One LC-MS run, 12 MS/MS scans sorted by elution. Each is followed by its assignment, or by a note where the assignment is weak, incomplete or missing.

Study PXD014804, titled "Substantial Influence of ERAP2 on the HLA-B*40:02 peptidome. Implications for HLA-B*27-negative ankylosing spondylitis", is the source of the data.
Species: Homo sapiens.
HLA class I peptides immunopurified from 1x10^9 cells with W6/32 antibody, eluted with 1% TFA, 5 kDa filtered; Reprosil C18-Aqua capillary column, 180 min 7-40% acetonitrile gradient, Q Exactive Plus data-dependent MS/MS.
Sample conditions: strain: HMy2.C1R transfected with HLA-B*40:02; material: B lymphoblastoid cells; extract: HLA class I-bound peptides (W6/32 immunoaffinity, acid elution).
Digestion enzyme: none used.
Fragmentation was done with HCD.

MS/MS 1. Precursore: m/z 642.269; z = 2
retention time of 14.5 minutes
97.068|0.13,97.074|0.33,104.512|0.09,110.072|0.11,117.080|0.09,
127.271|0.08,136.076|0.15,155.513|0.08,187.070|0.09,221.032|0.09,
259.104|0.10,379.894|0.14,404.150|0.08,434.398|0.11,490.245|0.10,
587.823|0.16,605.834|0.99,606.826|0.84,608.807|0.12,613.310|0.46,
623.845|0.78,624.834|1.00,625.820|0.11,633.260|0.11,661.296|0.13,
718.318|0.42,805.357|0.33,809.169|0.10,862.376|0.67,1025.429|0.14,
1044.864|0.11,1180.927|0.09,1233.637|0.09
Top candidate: GGGSYGSGGGGGGGRGS
Match confidence: 0.90
Elemental formula: C48H74N20O22 | Matched intensity: 27%
Assigned peaks: 490.25 = y6 | 661.30 = y9 +GGG | 718.32 = y10 +G | 805.36 = y11 +S | 862.38 = y12 +G | 1025.43 = y13 +Y | 259.10 = b4 | 404.15 = b5-18 | 633.26 = prec-18^2 | 136.08 = imm Y

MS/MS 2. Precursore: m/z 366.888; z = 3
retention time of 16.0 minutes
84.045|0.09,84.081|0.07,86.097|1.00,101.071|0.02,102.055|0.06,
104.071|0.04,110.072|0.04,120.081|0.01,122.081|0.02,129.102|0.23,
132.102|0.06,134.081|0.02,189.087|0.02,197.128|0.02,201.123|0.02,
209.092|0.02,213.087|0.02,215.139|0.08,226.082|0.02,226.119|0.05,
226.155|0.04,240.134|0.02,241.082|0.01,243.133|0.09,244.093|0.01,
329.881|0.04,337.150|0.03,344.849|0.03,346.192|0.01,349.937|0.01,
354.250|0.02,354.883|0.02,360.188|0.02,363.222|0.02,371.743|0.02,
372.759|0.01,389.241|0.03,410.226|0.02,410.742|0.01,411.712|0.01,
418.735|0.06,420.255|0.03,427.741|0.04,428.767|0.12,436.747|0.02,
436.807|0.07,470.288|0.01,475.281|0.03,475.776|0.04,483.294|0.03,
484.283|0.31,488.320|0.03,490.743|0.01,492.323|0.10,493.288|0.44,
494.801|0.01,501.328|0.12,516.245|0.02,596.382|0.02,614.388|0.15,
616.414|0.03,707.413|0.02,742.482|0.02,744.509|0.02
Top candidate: IENKPKKEL
Match confidence: 0.99
Elemental formula: C49H87N13O15 | Matched intensity: 66%
Assigned peaks: 132.10 = y1 +L | 389.24 = y3 +KE | 614.39 = y5 +PK | 742.48 = y6 +K | 371.74 = y6^2 | 428.77 = y7^2 +N | 493.29 = y8^2 +E | 243.13 = b2 +IE | 484.28 = b8^2 | 596.38 = y5-18 | 420.26 = y7-17^2 | 475.28 = b8-18^2 | 215.14 = a2 | 226.08 = int EN-18 | 226.16 = int KP | 244.09 = int EN | 354.25 = int KPK | 483.29 = int PKKE | 84.05 = imm E-18 | 84.08 = imm K-17 | 86.10 = imm L/I | 102.06 = imm E

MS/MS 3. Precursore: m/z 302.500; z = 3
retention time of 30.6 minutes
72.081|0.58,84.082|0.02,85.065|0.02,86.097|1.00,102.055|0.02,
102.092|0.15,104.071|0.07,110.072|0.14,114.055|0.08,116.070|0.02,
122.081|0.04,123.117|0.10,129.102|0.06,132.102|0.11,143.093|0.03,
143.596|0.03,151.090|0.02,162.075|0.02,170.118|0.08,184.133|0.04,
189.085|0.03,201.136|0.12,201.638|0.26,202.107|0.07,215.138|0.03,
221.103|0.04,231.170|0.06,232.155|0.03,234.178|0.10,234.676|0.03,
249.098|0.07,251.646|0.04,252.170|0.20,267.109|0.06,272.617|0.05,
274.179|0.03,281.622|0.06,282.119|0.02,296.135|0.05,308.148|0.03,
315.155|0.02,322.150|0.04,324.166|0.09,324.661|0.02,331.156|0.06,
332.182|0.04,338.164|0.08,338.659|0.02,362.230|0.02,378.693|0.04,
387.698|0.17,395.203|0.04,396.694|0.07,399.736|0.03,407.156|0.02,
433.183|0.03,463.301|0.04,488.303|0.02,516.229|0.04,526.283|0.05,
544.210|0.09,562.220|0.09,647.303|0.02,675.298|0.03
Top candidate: LEHSAHVL
Match confidence: 0.80
Assigned peaks: 132.10 = y1 +L | 231.17 = y2 +V | 332.18 = y6^2 | 338.16 = b6^2 | 387.70 = b7^2 +V | 378.69 = b7-18^2 | 215.14 = a2 | 249.10 = int EH-18 | 267.11 = int EH | 296.14 = int HSA | 395.20 = int SAHV | 72.08 = imm V | 86.10 = imm L/I | 102.06 = imm E | 110.07 = imm H

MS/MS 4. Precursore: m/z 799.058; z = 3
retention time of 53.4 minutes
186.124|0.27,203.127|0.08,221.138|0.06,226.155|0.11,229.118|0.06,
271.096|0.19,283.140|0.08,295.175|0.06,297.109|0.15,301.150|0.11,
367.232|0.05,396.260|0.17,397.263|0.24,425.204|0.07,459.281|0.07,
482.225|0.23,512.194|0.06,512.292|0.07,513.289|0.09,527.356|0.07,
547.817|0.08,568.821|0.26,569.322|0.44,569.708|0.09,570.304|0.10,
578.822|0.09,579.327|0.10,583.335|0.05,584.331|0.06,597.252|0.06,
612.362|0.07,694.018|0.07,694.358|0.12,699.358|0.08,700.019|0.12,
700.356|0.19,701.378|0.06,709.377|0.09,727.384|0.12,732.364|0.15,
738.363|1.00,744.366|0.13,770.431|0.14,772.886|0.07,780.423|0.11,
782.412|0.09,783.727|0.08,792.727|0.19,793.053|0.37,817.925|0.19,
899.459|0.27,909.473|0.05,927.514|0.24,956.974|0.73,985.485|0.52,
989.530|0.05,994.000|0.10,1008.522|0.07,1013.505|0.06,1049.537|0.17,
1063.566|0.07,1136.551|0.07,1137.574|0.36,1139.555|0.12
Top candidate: VGPDGRLLRGHDQYAYDGKDY
Match confidence: 0.90
Elemental formula: C105H155N31O34 | Matched intensity: 17%
Assigned peaks: 297.11 = y2 +DY | 425.20 = y3 +K | 482.23 = y4 +G | 597.25 = y5 +D | 985.49 = y16^2 | 701.38 = b13^2 | 283.14 = b6-17^2 | 226.16 = a3 | 793.05 = prec-18^3

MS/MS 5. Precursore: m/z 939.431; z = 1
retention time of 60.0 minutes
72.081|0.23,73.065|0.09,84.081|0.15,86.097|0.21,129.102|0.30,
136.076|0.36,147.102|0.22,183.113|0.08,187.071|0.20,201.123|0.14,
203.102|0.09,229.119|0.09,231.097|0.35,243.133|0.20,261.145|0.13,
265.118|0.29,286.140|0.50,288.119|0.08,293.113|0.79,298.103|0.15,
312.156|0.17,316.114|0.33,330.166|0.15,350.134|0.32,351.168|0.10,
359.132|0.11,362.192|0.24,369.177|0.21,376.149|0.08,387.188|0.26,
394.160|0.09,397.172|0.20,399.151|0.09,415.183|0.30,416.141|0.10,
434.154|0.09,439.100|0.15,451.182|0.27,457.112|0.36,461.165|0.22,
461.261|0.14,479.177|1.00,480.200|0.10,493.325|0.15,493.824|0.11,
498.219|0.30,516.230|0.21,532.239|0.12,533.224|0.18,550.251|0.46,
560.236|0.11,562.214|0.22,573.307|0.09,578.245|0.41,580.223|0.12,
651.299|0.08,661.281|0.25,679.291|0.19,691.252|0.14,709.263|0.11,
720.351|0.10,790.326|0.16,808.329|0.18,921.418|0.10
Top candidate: YEGEVTEL
Match confidence: 0.99
Elemental formula: C41H62N8O17 | Matched intensity: 61%
Assigned peaks: 261.15 = y2 +EL | 362.19 = y3 +T | 461.26 = y4 +V | 293.11 = b2 +YE | 350.13 = b3 +G | 479.18 = b4 +E | 578.25 = b5 +V | 679.29 = b6 +T | 808.33 = b7 +E | 243.13 = y2-18 | 461.17 = b4-18 | 560.24 = b5-18 | 661.28 = b6-18 | 790.33 = b7-18 | 265.12 = a2 | 451.18 = a4 | 550.25 = a5 | 651.30 = a6 | 921.42 = prec-18 | 286.14 = int GEV | 298.10 = int EGE-18 | 312.16 = int EVT-18 | 316.11 = int EGE | 330.17 = int EVT | 387.19 = int GEVT | 415.18 = int EGEV | 72.08 = imm V | 86.10 = imm L/I | 136.08 = imm Y

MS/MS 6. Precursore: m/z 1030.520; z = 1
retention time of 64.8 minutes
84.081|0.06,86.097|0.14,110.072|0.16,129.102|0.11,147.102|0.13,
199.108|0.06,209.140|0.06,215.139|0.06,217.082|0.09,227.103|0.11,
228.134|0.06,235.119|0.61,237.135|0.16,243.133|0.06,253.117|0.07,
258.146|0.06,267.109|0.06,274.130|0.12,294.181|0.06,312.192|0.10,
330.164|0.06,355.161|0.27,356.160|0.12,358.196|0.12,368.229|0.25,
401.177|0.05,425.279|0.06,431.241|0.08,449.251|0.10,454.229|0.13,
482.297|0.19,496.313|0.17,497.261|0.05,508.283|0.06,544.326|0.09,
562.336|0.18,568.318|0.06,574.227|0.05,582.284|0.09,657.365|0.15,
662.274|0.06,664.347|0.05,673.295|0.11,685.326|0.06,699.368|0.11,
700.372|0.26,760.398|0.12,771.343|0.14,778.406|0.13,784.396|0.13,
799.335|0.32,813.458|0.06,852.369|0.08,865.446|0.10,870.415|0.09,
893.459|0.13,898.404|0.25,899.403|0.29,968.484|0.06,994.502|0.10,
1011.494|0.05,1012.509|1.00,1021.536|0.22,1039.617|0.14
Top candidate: HPTIISESF
Match confidence: 0.95
Elemental formula: C47H71N11O15 | Matched intensity: 37%
Assigned peaks: 253.12 = y2 +SF | 582.28 = y5 +ISE | 893.46 = y8 +PTI | 235.12 = b2 +HP | 449.25 = b4 +TI | 562.34 = b5 +I | 778.41 = b7 +SE | 865.45 = b8 +S | 431.24 = b4-18 | 544.33 = b5-18 | 760.40 = b7-18 | 1012.51 = prec-18 | 294.18 = int PTI-18 | 312.19 = int PTI | 330.16 = int ISE | 425.28 = int PTII | 86.10 = imm L/I | 110.07 = imm H

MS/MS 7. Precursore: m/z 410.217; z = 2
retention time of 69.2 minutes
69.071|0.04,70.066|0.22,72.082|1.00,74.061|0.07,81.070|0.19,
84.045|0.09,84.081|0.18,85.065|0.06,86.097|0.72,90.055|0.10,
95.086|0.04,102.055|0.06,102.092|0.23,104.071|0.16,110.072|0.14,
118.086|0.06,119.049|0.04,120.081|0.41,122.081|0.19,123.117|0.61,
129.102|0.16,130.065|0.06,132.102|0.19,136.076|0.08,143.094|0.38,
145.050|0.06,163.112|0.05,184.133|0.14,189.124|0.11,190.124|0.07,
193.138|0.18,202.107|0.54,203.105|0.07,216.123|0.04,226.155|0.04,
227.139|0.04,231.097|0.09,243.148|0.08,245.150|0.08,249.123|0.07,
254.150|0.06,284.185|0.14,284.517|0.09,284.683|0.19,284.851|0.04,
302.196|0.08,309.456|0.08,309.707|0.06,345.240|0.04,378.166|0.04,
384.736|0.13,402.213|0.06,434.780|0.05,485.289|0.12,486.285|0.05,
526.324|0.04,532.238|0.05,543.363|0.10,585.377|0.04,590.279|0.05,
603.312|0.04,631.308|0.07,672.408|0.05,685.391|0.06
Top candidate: TEFPGVVA
Match confidence: 0.90
Elemental formula: C38H58N8O12 | Matched intensity: 28%
Assigned peaks: 90.06 = y1 +A | 189.12 = y2 +V | 231.10 = b2 +TE | 378.17 = b3 +F | 532.24 = b5 +PG | 631.31 = b6 +V | 74.06 = a1 | 203.11 = a2 | 603.31 = a6 | 254.15 = int PGV | 70.07 = imm P | 72.08 = imm V | 84.05 = imm E-18 | 102.06 = imm E | 120.08 = imm F

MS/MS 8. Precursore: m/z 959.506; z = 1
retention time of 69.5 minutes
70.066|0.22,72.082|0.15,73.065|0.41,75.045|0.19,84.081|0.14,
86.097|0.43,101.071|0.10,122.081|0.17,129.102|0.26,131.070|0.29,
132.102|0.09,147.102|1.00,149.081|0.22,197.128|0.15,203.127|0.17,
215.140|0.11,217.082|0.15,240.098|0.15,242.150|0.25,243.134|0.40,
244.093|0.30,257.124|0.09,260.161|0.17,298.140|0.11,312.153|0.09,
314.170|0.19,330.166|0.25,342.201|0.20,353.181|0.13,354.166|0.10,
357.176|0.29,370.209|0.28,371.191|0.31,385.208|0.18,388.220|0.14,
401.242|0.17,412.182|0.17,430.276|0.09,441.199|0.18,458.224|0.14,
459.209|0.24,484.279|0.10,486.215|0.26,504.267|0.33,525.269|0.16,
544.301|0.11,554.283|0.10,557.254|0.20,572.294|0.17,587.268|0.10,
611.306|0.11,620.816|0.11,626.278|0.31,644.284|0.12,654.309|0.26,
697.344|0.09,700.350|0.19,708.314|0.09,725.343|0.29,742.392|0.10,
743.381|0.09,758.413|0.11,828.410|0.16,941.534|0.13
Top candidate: LESELQQL
Match confidence: 0.99
Elemental formula: C41H70N10O16 | Matched intensity: 32%
Assigned peaks: 132.10 = y1 +L | 260.16 = y2 +Q | 388.22 = y3 +Q | 243.13 = b2 +LE | 330.17 = b3 +S | 459.21 = b4 +E | 572.29 = b5 +L | 700.35 = b6 +Q | 828.41 = b7 +Q | 242.15 = y2-18 | 370.21 = y3-18 | 484.28 = y4-17 | 441.20 = b4-18 | 554.28 = b5-18 | 215.14 = a2 | 544.30 = a5 | 353.18 = int ELQ-18 | 371.19 = int ELQ | 458.22 = int SELQ | 86.10 = imm L/I | 101.07 = imm Q

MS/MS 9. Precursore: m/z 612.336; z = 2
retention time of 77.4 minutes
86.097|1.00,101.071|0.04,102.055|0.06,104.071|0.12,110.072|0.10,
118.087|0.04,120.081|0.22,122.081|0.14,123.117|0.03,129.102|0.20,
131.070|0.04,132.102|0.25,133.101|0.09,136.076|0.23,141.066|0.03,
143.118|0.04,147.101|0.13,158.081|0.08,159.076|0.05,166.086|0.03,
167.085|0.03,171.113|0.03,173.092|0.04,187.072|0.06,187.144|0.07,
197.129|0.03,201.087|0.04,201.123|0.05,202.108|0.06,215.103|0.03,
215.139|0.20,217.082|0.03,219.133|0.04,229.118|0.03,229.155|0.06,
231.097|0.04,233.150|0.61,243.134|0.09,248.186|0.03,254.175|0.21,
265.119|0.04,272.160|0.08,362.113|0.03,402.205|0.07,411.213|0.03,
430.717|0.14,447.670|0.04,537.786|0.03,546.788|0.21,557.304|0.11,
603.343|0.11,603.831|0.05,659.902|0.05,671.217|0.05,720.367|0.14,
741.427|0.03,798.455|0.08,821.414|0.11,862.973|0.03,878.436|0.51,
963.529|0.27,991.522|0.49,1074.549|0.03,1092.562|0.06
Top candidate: REASIYTGITL
Match confidence: 0.95
Elemental formula: C54H90N14O18 | Matched intensity: 66%
Assigned peaks: 132.10 = y1 +L | 233.15 = y2 +T | 557.30 = b5 | 720.37 = b6 +Y | 821.41 = b7 +T | 411.21 = b7^2 | 878.44 = b8 +G | 991.52 = b9 +I | 1092.56 = b10 +T | 546.79 = b10^2 | 215.14 = y2-18 | 402.21 = b7-18^2 | 430.72 = b8-18^2 | 1074.55 = b10-18 | 537.79 = b10-18^2 | 963.53 = a9 | 141.07 = int AS-18 | 143.12 = int GI-28 | 159.08 = int AS | 171.11 = int GI | 173.09 = int EA-28 | 201.09 = int EA | 201.12 = int SI | 265.12 = int YT | 272.16 = int ASI | 86.10 = imm L/I | 102.06 = imm E | 136.08 = imm Y

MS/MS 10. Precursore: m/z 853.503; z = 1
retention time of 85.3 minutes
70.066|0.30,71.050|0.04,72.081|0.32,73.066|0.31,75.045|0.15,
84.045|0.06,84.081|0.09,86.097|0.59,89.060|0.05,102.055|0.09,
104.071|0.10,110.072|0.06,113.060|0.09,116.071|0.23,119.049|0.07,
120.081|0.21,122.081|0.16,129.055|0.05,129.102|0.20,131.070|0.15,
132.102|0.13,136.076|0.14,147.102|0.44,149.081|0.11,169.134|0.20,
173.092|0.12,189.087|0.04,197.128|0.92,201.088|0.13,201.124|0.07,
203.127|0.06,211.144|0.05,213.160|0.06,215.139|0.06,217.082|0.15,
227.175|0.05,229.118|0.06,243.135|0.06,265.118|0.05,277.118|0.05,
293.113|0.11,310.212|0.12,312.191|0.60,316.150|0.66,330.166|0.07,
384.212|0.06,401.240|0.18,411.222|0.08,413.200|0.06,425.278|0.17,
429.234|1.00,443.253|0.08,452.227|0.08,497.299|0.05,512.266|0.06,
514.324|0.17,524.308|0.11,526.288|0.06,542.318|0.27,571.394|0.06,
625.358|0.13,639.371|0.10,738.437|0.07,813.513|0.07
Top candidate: SEVILPVP
Match confidence: 0.90
Elemental formula: C40H68N8O12 | Matched intensity: 62%
Assigned peaks: 116.07 = y1 +P | 215.14 = y2 +V | 312.19 = y3 +P | 425.28 = y4 +L | 217.08 = b2 +SE | 316.15 = b3 +V | 429.23 = b4 +I | 542.32 = b5 +L | 639.37 = b6 +P | 738.44 = b7 +V | 197.13 = y2-18 | 411.22 = b4-18 | 524.31 = b5-18 | 189.09 = a2 | 401.24 = a4 | 514.32 = a5 | 201.12 = int EV-28 | 211.14 = int LP | 213.16 = int VI | 227.18 = int IL | 229.12 = int EV | 310.21 = int LPV | 70.07 = imm P | 72.08 = imm V | 84.05 = imm E-18 | 86.10 = imm L/I | 102.06 = imm E

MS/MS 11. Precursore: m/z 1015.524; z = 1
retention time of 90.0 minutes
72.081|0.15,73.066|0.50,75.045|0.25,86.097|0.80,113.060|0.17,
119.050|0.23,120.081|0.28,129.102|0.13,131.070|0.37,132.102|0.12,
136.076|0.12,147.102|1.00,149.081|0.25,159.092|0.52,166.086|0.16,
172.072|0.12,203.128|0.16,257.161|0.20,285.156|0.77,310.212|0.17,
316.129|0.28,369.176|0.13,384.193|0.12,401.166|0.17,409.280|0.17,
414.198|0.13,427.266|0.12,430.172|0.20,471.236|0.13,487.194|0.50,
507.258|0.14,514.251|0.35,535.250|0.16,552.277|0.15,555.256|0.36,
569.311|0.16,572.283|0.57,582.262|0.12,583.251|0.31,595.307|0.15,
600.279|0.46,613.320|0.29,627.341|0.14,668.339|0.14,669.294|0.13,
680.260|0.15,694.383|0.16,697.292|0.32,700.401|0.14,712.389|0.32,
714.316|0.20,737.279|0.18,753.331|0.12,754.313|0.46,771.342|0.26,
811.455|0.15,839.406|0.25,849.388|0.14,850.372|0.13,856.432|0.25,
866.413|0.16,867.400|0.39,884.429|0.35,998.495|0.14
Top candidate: WENGINGIL
Match confidence: 0.99
Elemental formula: C46H70N12O14 | Matched intensity: 46%
Assigned peaks: 132.10 = y1 +L | 700.40 = y7 | 316.13 = b2 +WE | 430.17 = b3 +N | 487.19 = b4 +G | 600.28 = b5 +I | 714.32 = b6 +N | 771.34 = b7 +G | 884.43 = b8 +I | 582.26 = b5-18 | 583.25 = b5-17 | 697.29 = b6-17 | 753.33 = b7-18 | 754.31 = b7-17 | 866.41 = b8-18 | 867.40 = b8-17 | 572.28 = a5 | 856.43 = a8 | 998.50 = prec-17 | 285.16 = int NGI | 414.20 = int ENGI | 86.10 = imm L/I | 159.09 = imm W

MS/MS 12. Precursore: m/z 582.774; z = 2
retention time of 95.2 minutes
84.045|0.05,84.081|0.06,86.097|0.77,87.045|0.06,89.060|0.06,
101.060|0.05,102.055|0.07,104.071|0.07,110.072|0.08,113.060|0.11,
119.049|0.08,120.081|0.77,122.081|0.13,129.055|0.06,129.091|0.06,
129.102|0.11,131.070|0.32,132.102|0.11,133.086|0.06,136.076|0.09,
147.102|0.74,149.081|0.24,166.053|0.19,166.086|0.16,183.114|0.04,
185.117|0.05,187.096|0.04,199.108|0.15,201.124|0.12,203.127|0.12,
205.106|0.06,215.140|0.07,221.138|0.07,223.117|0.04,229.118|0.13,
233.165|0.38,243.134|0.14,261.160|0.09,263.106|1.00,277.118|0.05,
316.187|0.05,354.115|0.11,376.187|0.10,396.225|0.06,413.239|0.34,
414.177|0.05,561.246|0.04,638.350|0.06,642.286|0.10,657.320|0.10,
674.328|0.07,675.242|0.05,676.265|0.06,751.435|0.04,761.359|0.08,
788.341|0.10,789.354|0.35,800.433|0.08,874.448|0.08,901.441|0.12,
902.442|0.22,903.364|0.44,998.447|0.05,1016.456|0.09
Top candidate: LDFEHFLPM[Oxidation]
Match confidence: 0.99
Elemental formula: C55H77N11O15S | Matched intensity: 44%
Assigned peaks: 166.05 = y1 +M[Oxidation] | 263.11 = y2 +P | 229.12 = b2 +LD | 376.19 = b3 +F | 642.29 = b5 +EH | 789.35 = b6 +F | 902.44 = b7 +L | 199.11 = y2-64 | 201.12 = a2 | 761.36 = a6 | 874.45 = a7 | 414.18 = int FEH | 561.25 = int FEHF | 84.05 = imm E-18 | 86.10 = imm L/I | 102.06 = imm E | 110.07 = imm H | 120.08 = imm F